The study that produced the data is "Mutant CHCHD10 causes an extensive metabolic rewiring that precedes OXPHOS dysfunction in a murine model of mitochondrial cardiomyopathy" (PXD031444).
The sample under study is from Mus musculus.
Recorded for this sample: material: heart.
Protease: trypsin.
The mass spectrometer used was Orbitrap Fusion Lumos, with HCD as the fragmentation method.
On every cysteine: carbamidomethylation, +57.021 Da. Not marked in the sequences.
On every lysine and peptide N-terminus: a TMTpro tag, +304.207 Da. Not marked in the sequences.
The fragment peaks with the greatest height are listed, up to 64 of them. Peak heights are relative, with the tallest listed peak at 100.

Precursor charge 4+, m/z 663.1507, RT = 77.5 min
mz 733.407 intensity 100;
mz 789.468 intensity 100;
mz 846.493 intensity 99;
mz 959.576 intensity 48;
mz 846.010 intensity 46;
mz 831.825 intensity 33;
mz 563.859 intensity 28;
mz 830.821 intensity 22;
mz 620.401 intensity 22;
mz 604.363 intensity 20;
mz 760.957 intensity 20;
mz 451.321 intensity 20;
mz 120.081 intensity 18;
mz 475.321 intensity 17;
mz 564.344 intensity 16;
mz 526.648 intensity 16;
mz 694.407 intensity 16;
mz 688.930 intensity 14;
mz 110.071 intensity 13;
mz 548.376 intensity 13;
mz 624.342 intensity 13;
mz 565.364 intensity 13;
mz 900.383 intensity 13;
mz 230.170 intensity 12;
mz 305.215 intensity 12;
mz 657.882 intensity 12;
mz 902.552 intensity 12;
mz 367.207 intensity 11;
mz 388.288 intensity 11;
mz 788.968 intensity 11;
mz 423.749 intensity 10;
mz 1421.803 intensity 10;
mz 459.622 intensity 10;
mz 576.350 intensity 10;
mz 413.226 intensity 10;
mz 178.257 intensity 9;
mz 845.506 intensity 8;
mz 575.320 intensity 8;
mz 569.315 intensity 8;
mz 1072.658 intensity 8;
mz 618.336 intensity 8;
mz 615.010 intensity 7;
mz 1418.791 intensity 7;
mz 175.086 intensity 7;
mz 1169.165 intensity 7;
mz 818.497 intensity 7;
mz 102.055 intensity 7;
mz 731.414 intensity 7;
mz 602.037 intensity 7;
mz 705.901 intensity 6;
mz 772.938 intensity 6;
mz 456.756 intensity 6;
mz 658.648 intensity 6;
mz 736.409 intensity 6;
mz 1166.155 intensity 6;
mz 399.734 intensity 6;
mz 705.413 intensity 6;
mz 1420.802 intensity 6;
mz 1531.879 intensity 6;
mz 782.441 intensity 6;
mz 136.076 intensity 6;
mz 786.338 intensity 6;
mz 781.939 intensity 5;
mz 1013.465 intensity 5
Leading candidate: GLEELLIGGSHLKENK
Posterior probability: 0.99
Molecular formula: C100[13C]21H204N24[15N]6O34 | Calculated mass: 2648.5683 Da | Error: +2.0 ppm | Share of listed intensity explained: 66% | Bonds covered: 13 of 15 | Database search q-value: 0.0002 | Source protein: Collagen alpha-1(VI) chain (Col6a1, Q04857) | Location: 135-150 | Species: Mus musculus | Measured neutral mass: 2648.574 Da | Stretches of unproven order: G1-L2, G9-S10
Interpreted peaks:
E immonium 102.055
H immonium 110.071
tag ion 305.215
y1 451.321
y6^3 459.622
b2 475.321
y9^3 526.648
y4^2 563.859
y10^3 564.344
y2 565.364
y11^3 602.037
b3 604.363
y5^2 620.401
parent-18^4 658.648
y6^2 688.930
y3 694.407
a4 705.413
b11^2 705.901
b4 733.407
y8^2 760.957
y9^2 789.468
a5 818.497
y10^2 846.010
b5 846.493
y11^2 902.552
b6 959.576
b7 1072.658